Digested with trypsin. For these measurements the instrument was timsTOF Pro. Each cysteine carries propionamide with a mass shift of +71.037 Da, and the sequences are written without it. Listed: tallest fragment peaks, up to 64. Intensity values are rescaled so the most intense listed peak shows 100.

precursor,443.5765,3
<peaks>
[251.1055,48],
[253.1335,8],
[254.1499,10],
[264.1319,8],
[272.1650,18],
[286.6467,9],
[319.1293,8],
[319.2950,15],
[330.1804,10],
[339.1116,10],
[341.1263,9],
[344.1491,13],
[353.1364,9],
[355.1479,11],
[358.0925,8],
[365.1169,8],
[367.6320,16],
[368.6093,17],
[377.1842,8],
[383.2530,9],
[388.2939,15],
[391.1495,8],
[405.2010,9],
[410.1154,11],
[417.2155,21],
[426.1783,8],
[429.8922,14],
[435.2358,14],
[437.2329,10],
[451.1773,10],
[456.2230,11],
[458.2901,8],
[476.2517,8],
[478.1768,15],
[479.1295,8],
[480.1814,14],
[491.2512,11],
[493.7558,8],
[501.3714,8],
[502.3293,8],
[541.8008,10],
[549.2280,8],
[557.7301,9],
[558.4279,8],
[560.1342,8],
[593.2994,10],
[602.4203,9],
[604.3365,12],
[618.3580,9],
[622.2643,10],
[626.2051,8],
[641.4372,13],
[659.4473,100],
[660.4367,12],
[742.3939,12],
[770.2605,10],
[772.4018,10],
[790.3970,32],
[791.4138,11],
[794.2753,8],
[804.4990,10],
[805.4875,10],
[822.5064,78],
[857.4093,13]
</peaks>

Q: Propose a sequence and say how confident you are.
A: DLDYYGTLLKK, probability 99%

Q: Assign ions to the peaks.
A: {"659.4473": "y6", "822.5064": "y7", "388.2939": "y3", "641.4372": "y6-18", "344.1491": "b3", "541.8008": "y9-18^2+", "804.4990": "y7-18", "805.4875": "y7-17", "602.4203": "y5", "501.3714": "y4"}